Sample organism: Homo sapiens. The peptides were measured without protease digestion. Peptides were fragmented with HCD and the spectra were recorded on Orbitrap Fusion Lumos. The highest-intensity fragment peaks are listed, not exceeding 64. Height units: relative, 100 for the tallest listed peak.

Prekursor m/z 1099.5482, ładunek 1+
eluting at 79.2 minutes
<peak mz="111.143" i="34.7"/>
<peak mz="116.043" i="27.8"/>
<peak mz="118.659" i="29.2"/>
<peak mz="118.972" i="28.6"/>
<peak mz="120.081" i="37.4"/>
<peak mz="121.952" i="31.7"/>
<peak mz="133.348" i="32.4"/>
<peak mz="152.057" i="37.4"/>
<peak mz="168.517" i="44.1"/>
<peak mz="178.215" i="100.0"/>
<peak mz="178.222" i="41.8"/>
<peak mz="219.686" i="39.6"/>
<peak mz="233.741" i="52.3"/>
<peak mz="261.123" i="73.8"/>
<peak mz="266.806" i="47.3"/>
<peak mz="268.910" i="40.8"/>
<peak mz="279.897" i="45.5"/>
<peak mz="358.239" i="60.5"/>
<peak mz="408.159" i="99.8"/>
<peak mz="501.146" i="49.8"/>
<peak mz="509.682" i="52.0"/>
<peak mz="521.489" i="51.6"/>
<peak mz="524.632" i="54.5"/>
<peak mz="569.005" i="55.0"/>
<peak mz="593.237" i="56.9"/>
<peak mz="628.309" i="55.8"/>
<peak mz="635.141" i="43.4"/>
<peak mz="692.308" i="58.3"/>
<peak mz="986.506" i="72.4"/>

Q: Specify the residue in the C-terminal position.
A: Residue: leucine or isoleucine (L/I).

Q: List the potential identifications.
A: PYM(+15.99)ANVYLI
Posterior probability: 95%
Runners-up: none close

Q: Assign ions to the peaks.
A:
261.123  b2
408.159  b3
593.237  b5
692.308  b6
628.309  b6-64